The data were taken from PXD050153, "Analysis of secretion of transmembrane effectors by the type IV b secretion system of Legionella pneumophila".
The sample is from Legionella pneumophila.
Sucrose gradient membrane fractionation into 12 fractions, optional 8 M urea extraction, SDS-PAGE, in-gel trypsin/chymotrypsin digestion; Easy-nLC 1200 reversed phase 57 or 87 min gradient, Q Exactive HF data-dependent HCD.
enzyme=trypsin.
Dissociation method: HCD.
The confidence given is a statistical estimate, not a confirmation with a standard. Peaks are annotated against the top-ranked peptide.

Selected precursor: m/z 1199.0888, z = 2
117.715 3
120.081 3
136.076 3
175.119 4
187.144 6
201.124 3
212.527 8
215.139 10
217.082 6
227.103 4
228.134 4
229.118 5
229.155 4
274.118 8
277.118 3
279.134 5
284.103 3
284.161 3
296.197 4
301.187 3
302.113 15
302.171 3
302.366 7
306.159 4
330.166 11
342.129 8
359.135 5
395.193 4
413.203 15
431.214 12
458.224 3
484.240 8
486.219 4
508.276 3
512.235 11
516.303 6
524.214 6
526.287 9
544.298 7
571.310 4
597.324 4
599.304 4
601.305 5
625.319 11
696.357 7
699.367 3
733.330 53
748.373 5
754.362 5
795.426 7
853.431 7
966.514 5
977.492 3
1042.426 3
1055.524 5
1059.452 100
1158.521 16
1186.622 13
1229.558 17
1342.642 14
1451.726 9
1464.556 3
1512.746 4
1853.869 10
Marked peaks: 175.119 is y1, 306.159 is y2, 733.330 is y6, 1059.452 is y9, 1158.521 is y10, 1229.558 is y11, 1342.642 is y12, 1512.746 is y14, 1853.869 is y17, 215.139 is b2, 302.171 is b3, 431.214 is b4, 544.298 is b5, 1055.524 is b10, 1042.426 is y9-NH3, 284.161 is b3-H2O, 413.203 is b4-H2O, 526.287 is b5-H2O, 187.144 is a2, 516.303 is a5, 201.124 is int(LS), 217.082 is int(SE), 227.103 is int(PE), 330.166 is int(LSE), 342.129 is int(PEN(deam)), 512.235 is int(PEN(deam)GI), 625.319 is int(PEN(deam)GII)
Top hit: TLSELPEN(deam)GIIAVPNDPSNEMR (50%) or TLSELPEN(deam)GLIAVPNDPSNEMR (50%)
The sequence fits with Ile and with Leu.
Observed mass: 2396.163 Da